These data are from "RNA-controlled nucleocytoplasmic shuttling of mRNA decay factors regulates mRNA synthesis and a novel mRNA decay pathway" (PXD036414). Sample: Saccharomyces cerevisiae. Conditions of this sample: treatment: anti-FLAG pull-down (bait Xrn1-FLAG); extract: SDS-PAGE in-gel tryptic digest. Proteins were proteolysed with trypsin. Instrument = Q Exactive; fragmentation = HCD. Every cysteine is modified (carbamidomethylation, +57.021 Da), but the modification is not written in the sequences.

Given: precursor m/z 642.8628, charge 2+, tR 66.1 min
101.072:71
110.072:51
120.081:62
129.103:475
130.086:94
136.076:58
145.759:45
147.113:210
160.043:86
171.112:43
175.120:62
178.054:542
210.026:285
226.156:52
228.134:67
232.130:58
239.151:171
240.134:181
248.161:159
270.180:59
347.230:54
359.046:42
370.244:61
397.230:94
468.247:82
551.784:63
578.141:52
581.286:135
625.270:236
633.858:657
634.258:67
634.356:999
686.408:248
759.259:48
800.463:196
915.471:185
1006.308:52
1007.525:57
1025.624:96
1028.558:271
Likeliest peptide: QKLDNPIEVTK [99%]
Chemical formula: C56H97N15O19; Error: +2.0 ppm; Explained intensity: 63%; Protein: Glycine--tRNA ligase 1, mitochondrial (GRS1, P38088); Position in protein: 437-447; Neutral mass: 1283.711 Da; Order taken from the database: Q1-K2, P6-E8
Labelled peaks:
634.356 → prec-NH3^2
633.858 → prec-H2O^2
129.103 → y1-H2O
1028.558 → y9
686.408 → y6
147.113 → y1
800.463 → y7
915.471 → y8
240.134 → b2-NH3
239.151 → b2-H2O
248.161 → y2
130.086 → y1-NH3
468.247 → b4-NH3
101.072 → a1
370.244 → b3
347.230 → y3